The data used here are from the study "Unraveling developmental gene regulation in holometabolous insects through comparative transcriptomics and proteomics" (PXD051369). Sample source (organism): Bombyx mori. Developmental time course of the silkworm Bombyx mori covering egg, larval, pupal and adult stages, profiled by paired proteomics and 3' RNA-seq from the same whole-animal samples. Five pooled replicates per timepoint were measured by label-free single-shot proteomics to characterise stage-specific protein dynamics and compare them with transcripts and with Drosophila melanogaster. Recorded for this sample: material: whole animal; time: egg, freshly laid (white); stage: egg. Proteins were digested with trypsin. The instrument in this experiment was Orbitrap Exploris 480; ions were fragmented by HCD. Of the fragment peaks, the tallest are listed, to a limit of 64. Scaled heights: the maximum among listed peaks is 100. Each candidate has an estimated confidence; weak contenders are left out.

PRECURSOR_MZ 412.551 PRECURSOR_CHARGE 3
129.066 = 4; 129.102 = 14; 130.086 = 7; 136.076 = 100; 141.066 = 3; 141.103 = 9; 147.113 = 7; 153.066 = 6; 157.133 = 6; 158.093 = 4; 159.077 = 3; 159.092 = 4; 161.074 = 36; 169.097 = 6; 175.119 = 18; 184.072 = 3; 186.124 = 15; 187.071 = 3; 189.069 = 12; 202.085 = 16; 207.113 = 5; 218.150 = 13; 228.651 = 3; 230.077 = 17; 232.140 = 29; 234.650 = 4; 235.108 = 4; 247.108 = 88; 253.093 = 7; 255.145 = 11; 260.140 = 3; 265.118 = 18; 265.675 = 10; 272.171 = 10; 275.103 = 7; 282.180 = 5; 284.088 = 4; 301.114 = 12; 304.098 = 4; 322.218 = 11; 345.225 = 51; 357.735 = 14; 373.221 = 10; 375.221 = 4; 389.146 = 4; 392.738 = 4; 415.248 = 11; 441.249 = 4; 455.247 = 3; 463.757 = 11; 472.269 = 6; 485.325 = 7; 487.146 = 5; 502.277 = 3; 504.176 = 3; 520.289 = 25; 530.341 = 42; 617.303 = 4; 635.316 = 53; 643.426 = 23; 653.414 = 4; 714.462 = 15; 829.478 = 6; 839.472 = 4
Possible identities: {"EYNDALK[Carbamidomethyl]LGR": "90%"}
Chemical formula: C53H86N16O18; Matched intensity: 48%; Bonds covered: 8 of 9; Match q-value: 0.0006; From protein: Low molecular mass lipoprotein 4 (LP4, Q00801); Position in protein: 223-232; Species: Bombyx mori; Neutral mass: 1234.631 Da; Order taken from the database: E1-Y2
What each peak is:
129.066 = 4 (n/a); 129.102 = 14 (n/a); 130.086 = 7 (n/a); 136.076 = 100 (immonium Y); 141.066 = 3 (n/a); 141.103 = 9 (n/a); 147.113 = 7 (n/a); 153.066 = 6 (n/a); 157.133 = 6 (n/a); 158.093 = 4 (y1-NH3); 159.077 = 3 (int(DA-CO)); 159.092 = 4 (n/a); 161.074 = 36 (n/a); 169.097 = 6 (n/a); 175.119 = 18 (y1); 184.072 = 3 (n/a); 186.124 = 15 (n/a); 187.071 = 3 (int(DA)); 189.069 = 12 (n/a); 202.085 = 16 (n/a); 207.113 = 5 (n/a); 218.150 = 13 (n/a); 228.651 = 3 (n/a); 230.077 = 17 (int(ND)); 232.140 = 29 (y2); 234.650 = 4 (n/a); 235.108 = 4 (n/a); 247.108 = 88 (n/a); 253.093 = 7 (n/a); 255.145 = 11 (n/a); 260.140 = 3 (n/a); 265.118 = 18 (a2); 265.675 = 10 (y4²⁺); 272.171 = 10 (n/a); 275.103 = 7 (b2-H2O); 282.180 = 5 (n/a); 284.088 = 4 (n/a); 301.114 = 12 (int(NDA)); 304.098 = 4 (n/a); 322.218 = 11 (y5²⁺); 345.225 = 51 (y3); 357.735 = 14 (y6²⁺); 373.221 = 10 (n/a); 375.221 = 4 (n/a); 389.146 = 4 (b3-H2O); 392.738 = 4 (n/a); 415.248 = 11 (y7²⁺); 441.249 = 4 (n/a); 455.247 = 3 (n/a); 463.757 = 11 (y8-NH3²⁺); 472.269 = 6 (y8²⁺); 485.325 = 7 (n/a); 487.146 = 5 (n/a); 502.277 = 3 (n/a); 504.176 = 3 (b4-H2O); 520.289 = 25 (n/a); 530.341 = 42 (y4); 617.303 = 4 (n/a); 635.316 = 53 (n/a); 643.426 = 23 (y5); 653.414 = 4 (n/a); 714.462 = 15 (y6); 829.478 = 6 (n/a); 839.472 = 4 (n/a)